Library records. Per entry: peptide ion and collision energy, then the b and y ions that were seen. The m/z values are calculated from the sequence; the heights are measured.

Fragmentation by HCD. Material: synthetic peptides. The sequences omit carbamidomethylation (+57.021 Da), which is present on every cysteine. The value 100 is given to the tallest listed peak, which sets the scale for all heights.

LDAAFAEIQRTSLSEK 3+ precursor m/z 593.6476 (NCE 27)
775.91, 100 <y14^2+>
704.88, 83 <y12^2+>
833.43, 62 <y15^2+>
229.12, 50 <b2>
740.39, 46 <y13^2+>
631.34, 46 <y11^2+>
300.16, 22 <b3>
595.82, 18 <y10^2+>
147.11, 8 <y1>
371.19, 6 <b4>
363.19, 5 <y3>
531.30, 4 <y9^2+>
276.16, 2 <y2>
1190.64, 2 <y10>
518.26, 2 <b5>
948.51, 2 <y8>
563.30, 2 <y5>
1061.59, 2 <y9>
820.45, 2 <y7>
664.35, 2 <y6>
1261.67, 1 <y11>
474.76, 1 <y8^2+>
1115.58, 1 <b10>
476.27, 1 <y4>
558.30, 1 <b10^2+>
1303.66, 1 <b12>
752.39, 1 <b14^2+>
959.48, 1 <b9>
652.34, 1 <b12^2+>

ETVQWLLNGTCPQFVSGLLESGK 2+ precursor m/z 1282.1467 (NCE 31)
1261.68, 100 <y12>
790.43, 99 <y8>
1579.78, 48 <y15>
889.50, 44 <y9>
757.39, 34 <b6>
291.17, 34 <y3>
703.40, 31 <y7>
1693.82, 30 <y16>
1806.91, 30 <y17>
420.21, 30 <y4>
1036.57, 29 <y10>
533.29, 25 <y5>
1421.71, 22 <y13>
458.22, 20 <b4>
204.13, 14 <y2>
147.11, 8 <y1>

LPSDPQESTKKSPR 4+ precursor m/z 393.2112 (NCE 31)
579.32, 100 <y10^2+>
487.30, 99 <y4>
413.20, 97 <b4>
359.20, 74 <y3>
466.76, 52 <y8^2+>
402.24, 51 <y7^2+>
272.17, 29 <y2>
615.39, 28 <y5>
680.35, 28 <y12^2+>
386.55, 27 <y10^3+>
803.47, 19 <y7>
486.25, 17 <y13^3+>
932.52, 17 <y8>
358.72, 17 <y6^2+>
211.14, 16 <b2>
716.44, 15 <y6>
175.12, 14 <y1>
530.79, 14 <y9^2+>
308.20, 13 <y5^2+>
636.83, 12 <y11^2+>
298.18, 7 <b3>
638.31, 6 <b6>
1060.57, 6 <y9>
510.26, 5 <b5>
268.50, 3 <y7^3+>
244.15, 2 <y4^2+>
1157.63, 2 <y10>

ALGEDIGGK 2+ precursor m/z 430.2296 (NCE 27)
675.33, 100 <y7>
185.13, 17 <b2>
261.16, 8 <y3>
374.24, 7 <y4>
394.71, 7 <y8^2+>
489.27, 6 <y5>
618.31, 4 <y6>
788.41, 4 <y8>
204.13, 2 <y2>
242.15, 2 <b3>
147.11, 1 <y1>
371.19, 1 <b4>
486.22, 1 <b5>
338.17, 1 <y7^2+>

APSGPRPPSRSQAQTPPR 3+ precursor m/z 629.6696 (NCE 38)
661.35, 100 <y12^2+>
175.12, 68 <y1>
808.42, 59 <b16^2+>
759.89, 59 <b15^2+>
369.22, 41 <y3>
169.10, 38 <b2>
884.46, 38 <y8>
669.37, 34 <y6>
709.37, 29 <b14^2+>
502.28, 27 <b10^2+>
856.95, 26 <b17^2+>
313.15, 23 <b4>
470.27, 21 <y4>
566.30, 20 <b6>
272.17, 19 <y2>
598.33, 19 <y5>
847.44, 16 <b9>
256.13, 14 <b3>

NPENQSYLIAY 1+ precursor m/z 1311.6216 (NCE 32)
341.15, 100 <b3>
583.25, 54 <b5>
455.19, 52 <b4>
833.34, 37 <b7>
670.28, 37 <b6>
212.10, 36 <b2>
946.43, 35 <b8>
1059.51, 7 <b9>
253.12, 3 <y2>
1130.55, 2 <b10>
182.08, 1 <y1>

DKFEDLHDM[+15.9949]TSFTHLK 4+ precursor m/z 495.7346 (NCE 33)
498.30, 100 <y4>
645.37, 85 <y5>
397.26, 69 <y3>
147.11, 59 <y1>
260.20, 53 <y2>
244.13, 45 <b2>
635.27, 43 <b5>
500.72, 40 <b8^2+>
732.40, 38 <y6>
730.85, 30 <y12^2+>
391.20, 27 <b3>
616.79, 23 <y10^2+>
574.24, 23 <b9^2+>
574.25, 23 <b14^3+>
449.22, 22 <y11^3+>
795.37, 22 <y13^2+>
249.66, 22 <y4^2+>
443.21, 19 <b7^2+>
199.13, 16 <y3^2+>
520.24, 15 <b4>
366.71, 14 <y6^2+>
323.19, 13 <y5^2+>
548.26, 12 <y9^2+>
673.33, 12 <y11^2+>
579.60, 12 <y14^3+>
833.45, 11 <y7>
624.76, 9 <b10^2+>
748.35, 8 <b6>
668.28, 8 <b11^2+>
417.23, 7 <y7^2+>
411.53, 7 <y10^3+>
334.15, 6 <b8^3+>

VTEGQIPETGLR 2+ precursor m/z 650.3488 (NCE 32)
672.37, 100 <y6>
970.53, 19 <y9>
785.45, 19 <y7>
1099.57, 15 <y10>
201.12, 9 <b2>
446.27, 6 <y4>
515.25, 6 <b5>
913.51, 6 <y8>
336.69, 3 <y6^2+>
628.33, 3 <b6>
175.12, 3 <y1>
1200.62, 2 <y11>
575.31, 2 <y5>
345.22, 2 <y3>
387.19, 1 <b4>
330.17, 1 <b3>
600.81, 1 <y11^2+>
393.23, 1 <y7^2+>
288.20, 1 <y2>

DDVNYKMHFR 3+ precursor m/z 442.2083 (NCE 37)
590.29, 100 <y4>
459.25, 59 <y3>
718.38, 55 <y5>
175.12, 35 <y1>
322.19, 30 <y2>
231.06, 20 <b2>
359.69, 20 <y5^2+>
881.45, 19 <y6>
441.23, 18 <y6^2+>
498.25, 11 <y7^2+>
995.49, 8 <y7>
230.13, 5 <y3^2+>
295.65, 4 <y4^2+>
547.78, 1 <y8^2+>

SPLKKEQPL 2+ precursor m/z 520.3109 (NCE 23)
229.15, 100 <y2>
811.47, 93 <b7>
476.79, 35 <y8^2+>
742.45, 25 <y6>
428.27, 25 <y7^2+>
454.76, 23 <b8^2+>
855.53, 22 <y7>
614.35, 17 <y5>
185.09, 13 <b2>
683.41, 11 <b6>
298.18, 10 <b3>
426.27, 9 <b4>
554.37, 6 <b5>
357.21, 4 <y3>

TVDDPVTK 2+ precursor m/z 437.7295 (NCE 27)
674.34, 100 <y6>
444.28, 31 <y4>
201.12, 25 <b2>
559.31, 9 <y5>
773.40, 8 <y7>
248.16, 7 <y2>
147.11, 5 <y1>
528.23, 3 <b5>
387.21, 2 <y7^2+>
316.15, 1 <b3>
431.18, 1 <b4>

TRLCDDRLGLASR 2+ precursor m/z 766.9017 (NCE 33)
646.30, 100 <b5>
761.32, 60 <b6>
679.85, 47 <b12^2+>
772.48, 44 <y7>
887.51, 40 <y8>
616.38, 26 <y6>
175.12, 23 <y1>
258.16, 11 <b2>
444.26, 7 <y8^2+>
503.29, 7 <y5>
636.33, 7 <b11^2+>
333.19, 7 <y3>
262.15, 5 <y2>
386.74, 4 <y7^2+>
638.33, 4 <y11^2+>
371.24, 4 <b3>
531.27, 2 <b4>
1275.65, 2 <y11>
1358.68, 2 <b12>
446.27, 2 <y4>
716.38, 2 <y12^2+>
1002.53, 2 <y9>

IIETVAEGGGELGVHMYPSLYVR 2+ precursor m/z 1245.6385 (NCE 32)
734.42, 100 <y6>
1165.58, 62 <y9>
897.48, 50 <y7>
1734.86, 34 <y16>
1028.52, 34 <y8>
1321.67, 34 <y11>
227.18, 29 <b2>
1934.94, 26 <y18>
457.27, 24 <b4>
1434.76, 22 <y12>
175.12, 20 <y1>
967.98, 18 <y18^2+>
867.94, 18 <y16^2+>
356.22, 17 <b3>
1863.91, 15 <y17>
1068.03, 15 <y20^2+>
1132.55, 13 <y21^2+>
1756.86, 13 <b17>
437.25, 13 <y3>
1462.75, 13 <b15>
1593.79, 12 <b16>
1677.84, 12 <y15>
556.33, 10 <b5>
1620.82, 8 <y14>
1264.65, 8 <y10>
627.37, 8 <b6>
1017.51, 8 <y19^2+>
932.46, 8 <y17^2+>
637.37, 7 <y5>
1056.52, 6 <b11>
274.19, 6 <y2>
756.41, 5 <b7>
550.33, 5 <y4>
1563.80, 5 <y13>
839.42, 5 <y15^2+>
717.88, 5 <y12^2+>
810.91, 4 <y14^2+>
1189.10, 3 <y22^2+>
927.48, 3 <b10>
1226.63, 3 <b13>
1325.69, 2 <b14>
782.40, 2 <y13^2+>
661.34, 2 <y11^2+>
870.46, 2 <b9>
813.44, 2 <b8>
1169.60, 2 <b12>

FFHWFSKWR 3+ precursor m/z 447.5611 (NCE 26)
523.77, 100 <y7^2+>
597.30, 44 <y8^2+>
909.47, 35 <y6>
723.39, 30 <y5>
455.24, 20 <y6^2+>
576.33, 16 <y4>
361.20, 15 <y2>
432.20, 9 <b3>
295.14, 5 <b2>
618.28, 4 <b4>
489.29, 4 <y3>
175.12, 4 <y1>